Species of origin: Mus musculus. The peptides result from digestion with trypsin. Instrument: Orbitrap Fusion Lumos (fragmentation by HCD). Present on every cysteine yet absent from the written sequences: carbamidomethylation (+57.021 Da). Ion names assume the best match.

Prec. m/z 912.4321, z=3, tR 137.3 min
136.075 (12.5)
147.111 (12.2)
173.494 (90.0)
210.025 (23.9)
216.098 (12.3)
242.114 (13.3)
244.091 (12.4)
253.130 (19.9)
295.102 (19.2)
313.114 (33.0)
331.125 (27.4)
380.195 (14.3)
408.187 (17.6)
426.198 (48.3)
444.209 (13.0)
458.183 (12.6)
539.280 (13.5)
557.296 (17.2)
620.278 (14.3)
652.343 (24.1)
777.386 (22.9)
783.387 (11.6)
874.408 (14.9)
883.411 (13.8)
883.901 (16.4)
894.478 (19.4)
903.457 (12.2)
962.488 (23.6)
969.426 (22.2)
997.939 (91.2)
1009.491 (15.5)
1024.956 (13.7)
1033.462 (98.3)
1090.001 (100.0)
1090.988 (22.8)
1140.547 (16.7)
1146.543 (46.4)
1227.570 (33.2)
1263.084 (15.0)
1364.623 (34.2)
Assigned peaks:
216.098: a2+
244.091: b2+
313.114: b3-H2O+
331.125: b3+
426.198: b4-H2O+
444.209: b4+
539.280: b5-H2O+
557.296: b5+
652.343: y6+
874.408: y15-H2O++
883.411: y15++
894.478: y8+
969.426: y17++
997.939: y18++
1009.491: y9+
1024.956: y19-NH3++
1033.462: y19++
1090.001: y20++
1140.547: y10+
1146.543: y21++
1227.570: y11+
1364.623: y12+
What it could be:
* ENSLILAGGDCQLHSMDLETGAFTR: firm
Molecular formula: C114H183N33O41S2 | Calculated monoisotopic mass: 2734.2691 Da | Share of listed intensity explained: 66% | Bond coverage: 14 of 24 | Protein: THO complex subunit 6 homolog (Thoc6, Q5U4D9) | Residues: 138-162 | Protein's organism: Mus musculus | Observed mass: 2734.274 Da | Order taken from the database: E1-N2, G9-D10, C11-L13, L18-E19, T20-R25